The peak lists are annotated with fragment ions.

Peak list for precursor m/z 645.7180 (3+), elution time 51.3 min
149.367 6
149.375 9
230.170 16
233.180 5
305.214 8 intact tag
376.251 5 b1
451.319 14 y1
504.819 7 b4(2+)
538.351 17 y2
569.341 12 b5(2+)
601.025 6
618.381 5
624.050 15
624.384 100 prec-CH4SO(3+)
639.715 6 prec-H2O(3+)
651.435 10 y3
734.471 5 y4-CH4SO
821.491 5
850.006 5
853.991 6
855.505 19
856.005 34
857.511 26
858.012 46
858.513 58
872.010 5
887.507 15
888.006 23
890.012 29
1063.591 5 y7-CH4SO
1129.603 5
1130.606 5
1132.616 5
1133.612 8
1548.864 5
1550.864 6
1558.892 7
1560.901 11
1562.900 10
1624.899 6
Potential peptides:
1) [TMTpro]-AK[TMTpro]AEEM[Oxidation]LSK[TMTpro] (prob. 0.90)
Modifications: a TMTpro tag on the N-terminus, a TMTpro tag on K2, oxidation on M6 and a TMTpro tag on K9; Elemental formula: C66[13C]21H150N14[15N]6O25S; Bond coverage: 6 of 8; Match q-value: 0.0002; Protein: Growth factor receptor-bound protein 2 (GRB2, P62993); Position in protein: 68-76; Measured neutral mass: 1934.132 Da; Order not shown by the fragments: K2-E4

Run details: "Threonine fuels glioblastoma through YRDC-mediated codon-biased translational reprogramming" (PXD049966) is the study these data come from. Biological source: Homo sapiens. Conditions of this sample: strain: GSC456; material: glioblastoma stem cells; health: glioblastoma; fraction: 04. The proteins were cleaved with trypsin. Instrument: Orbitrap Fusion Lumos; fragmentation: HCD.